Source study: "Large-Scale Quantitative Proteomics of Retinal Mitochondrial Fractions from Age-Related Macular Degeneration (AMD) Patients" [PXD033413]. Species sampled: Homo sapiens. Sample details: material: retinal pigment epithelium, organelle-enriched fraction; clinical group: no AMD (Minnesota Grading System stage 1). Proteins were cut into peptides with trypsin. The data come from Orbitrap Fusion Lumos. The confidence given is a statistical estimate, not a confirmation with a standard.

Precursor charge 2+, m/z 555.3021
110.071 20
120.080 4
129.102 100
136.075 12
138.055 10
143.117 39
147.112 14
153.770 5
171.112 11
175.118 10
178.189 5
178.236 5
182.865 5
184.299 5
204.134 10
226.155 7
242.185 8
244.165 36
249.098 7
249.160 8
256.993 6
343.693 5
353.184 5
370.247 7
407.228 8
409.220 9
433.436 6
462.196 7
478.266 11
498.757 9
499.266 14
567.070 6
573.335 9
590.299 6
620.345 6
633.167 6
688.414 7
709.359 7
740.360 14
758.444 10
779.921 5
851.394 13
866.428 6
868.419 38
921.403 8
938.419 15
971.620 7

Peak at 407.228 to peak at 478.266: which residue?
A residue mass of 71.037, that of alanine (A), matches the observed gap of 71.038.

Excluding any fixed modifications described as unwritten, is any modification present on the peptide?
Modifications to report: none.

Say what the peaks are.
120.080 immonium F; 129.102 y(1)-H2O; 136.075 immonium Y; 147.112 y(1); 226.155 y(2)-H2O; 242.185 b(2); 244.165 y(2); 370.247 b(3); 407.228 y(3); 462.196 internal QFDA; 478.266 y(4); 498.757 y(8)²⁺; 740.360 y(6); 851.394 y(7)-NH3; 866.428 b(7); 868.419 y(7)

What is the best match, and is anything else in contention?
LKQFDAYPK (secure)

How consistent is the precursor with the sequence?
Calculation gives m/z 555.3031, hence an error of -1.8 ppm.

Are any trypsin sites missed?
1; cleavage was missed after K2.

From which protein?
Endoplasmic reticulum-Golgi intermediate compartment protein 3 (ERGIC3, Q9Y282), residues 7 to 15.